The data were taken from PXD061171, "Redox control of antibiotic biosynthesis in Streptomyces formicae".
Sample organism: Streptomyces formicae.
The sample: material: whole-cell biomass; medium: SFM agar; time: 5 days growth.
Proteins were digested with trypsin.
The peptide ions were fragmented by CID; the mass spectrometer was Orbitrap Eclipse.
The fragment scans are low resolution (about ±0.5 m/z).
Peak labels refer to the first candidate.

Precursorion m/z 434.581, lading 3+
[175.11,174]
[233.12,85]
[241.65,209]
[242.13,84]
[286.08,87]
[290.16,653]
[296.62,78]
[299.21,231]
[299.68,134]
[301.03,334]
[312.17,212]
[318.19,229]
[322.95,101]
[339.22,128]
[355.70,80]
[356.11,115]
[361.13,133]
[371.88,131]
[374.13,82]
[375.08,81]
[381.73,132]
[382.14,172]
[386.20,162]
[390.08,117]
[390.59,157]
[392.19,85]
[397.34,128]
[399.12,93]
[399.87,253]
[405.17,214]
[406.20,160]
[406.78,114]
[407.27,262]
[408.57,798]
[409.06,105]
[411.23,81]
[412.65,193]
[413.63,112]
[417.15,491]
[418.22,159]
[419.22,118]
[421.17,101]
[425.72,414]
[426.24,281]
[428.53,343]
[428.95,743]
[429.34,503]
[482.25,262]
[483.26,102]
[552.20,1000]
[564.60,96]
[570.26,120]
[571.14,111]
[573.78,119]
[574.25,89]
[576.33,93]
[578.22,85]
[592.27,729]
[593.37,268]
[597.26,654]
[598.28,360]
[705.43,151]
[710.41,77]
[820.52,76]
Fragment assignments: y1 175.11, y4²⁺ 241.65, b2²⁺ 296.62, y5²⁺ 299.21, y2 312.17, y6²⁺ 355.70, y3-H2O 407.27, p-H2O³⁺ 428.95, y4 482.25, y4+i 483.26, b2 592.27, b2+i 593.37, y5 597.26, b3 705.43, y6 710.41, b4 820.52
First choice: [+304.2071]-TWIDGLHR (99%)
Modifications: a TMTpro tag on the N-terminus
Explained intensity: 30%
Bond coverage: 5 of 7
Source protein: Putative iron-regulated membrane protein, Iron-uptake factor PiuB (KY5_7653, A0A291QLU1)
Protein's organism: Streptomyces formicae
Observed mass: 1300.721 Da
Order not shown by the fragments: T1-W2, G5-L6